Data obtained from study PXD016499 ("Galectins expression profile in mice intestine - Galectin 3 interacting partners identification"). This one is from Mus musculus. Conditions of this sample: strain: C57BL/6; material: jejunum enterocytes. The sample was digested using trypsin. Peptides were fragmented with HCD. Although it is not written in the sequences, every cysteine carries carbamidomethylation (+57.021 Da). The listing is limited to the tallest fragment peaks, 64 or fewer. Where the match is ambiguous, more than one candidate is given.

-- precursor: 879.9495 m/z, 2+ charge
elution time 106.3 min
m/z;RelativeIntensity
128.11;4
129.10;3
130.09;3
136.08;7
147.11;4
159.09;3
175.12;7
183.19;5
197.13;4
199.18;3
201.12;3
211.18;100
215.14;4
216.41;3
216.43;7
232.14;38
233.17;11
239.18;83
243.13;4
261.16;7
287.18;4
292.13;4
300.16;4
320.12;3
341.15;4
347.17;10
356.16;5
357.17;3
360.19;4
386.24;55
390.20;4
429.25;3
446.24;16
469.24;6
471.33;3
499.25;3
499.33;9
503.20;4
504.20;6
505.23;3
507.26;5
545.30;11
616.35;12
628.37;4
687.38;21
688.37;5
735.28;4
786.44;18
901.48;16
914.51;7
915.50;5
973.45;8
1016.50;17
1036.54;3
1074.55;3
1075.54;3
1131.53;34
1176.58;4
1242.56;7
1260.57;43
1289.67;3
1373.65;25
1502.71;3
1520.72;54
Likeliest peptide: [+26.0157]-VIFLEDDDVAAVVDGR
Probability: 0.85
Calculated monoisotopic mass: 1757.8836 Da
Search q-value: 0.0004
Protein: Glutamine--fructose-6-phosphate aminotransferase [isomerizing] 1 (Gfpt1, P47856)
Location: 289-304
Taxon: Mus musculus
Neutral mass: 1757.884 Da
Residues whose order the peaks leave open: V1-I2
Peak identities: y1 at 175.12 | y2 at 232.14 | y3 at 347.17 | y4 at 446.24 | y5 at 545.30 | y6 at 616.35 | y7 at 687.38 | y8 at 786.44 | y9 at 901.48 | y10 at 1016.50 | y11 at 1131.53 | y12 at 1260.57 | y13 at 1373.65 | y14 at 1520.72 | b2 at 239.18 | b3 at 386.24 | b4 at 499.33 | b5 at 628.37 | b8 at 973.45 | y12-H2O at 1242.56 | y14-H2O at 1502.71 | a2 at 211.18 | a4 at 471.33 | internal LE-CO at 215.14 | internal IF-CO at 233.17 | internal LE at 243.13 | internal IF at 261.16 | internal FLE at 390.20 | internal FLED at 505.23